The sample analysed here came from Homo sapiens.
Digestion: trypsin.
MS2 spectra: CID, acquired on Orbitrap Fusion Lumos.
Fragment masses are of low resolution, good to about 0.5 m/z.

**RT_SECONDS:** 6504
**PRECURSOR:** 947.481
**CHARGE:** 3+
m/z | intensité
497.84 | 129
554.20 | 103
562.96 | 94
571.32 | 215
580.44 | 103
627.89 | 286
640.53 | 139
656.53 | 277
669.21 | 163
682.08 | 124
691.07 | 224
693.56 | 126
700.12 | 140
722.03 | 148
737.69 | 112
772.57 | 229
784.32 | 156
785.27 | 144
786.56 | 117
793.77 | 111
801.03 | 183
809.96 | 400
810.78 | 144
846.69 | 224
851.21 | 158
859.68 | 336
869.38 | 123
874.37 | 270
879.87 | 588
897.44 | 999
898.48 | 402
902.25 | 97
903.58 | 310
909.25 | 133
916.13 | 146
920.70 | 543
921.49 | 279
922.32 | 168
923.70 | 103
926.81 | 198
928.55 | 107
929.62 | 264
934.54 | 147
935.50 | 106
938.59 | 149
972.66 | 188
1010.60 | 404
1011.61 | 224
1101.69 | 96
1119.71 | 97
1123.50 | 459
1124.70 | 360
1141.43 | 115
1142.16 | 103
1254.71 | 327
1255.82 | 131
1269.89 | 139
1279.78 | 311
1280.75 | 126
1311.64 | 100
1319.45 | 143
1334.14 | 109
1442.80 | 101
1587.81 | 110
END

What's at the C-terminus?
Arginine (R).

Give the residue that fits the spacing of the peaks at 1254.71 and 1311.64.
Measured gap 56.93 versus residue mass 57.02: a match to glycine (G).

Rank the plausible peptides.
[TMTpro]-EMMSNPFLGSYGVIILDDIHER
Assignment confidence: secure, 99%
Next best: n/a

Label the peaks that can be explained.
m/z 554.20: y4+
m/z 640.53: y11++
m/z 722.03: y12++
m/z 772.57: b11-H2O++
m/z 784.32: y6+
m/z 801.03: b12-H2O++
m/z 809.96: b12++
m/z 859.68: b13++
m/z 897.44: y7+ or b5+
m/z 916.13: b14++
m/z 972.66: y17++ or b15++
m/z 1010.60: y8+
m/z 1011.61: y8+ isotope
m/z 1123.50: y9+ or b7-H2O+
m/z 1141.43: b7+
m/z 1254.71: b8+
m/z 1255.82: b8+ isotope
m/z 1279.78: y11+
m/z 1280.75: y11+ isotope
m/z 1311.64: b9+
m/z 1442.80: y12+

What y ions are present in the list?
y4, y6, y8, y11 and y12.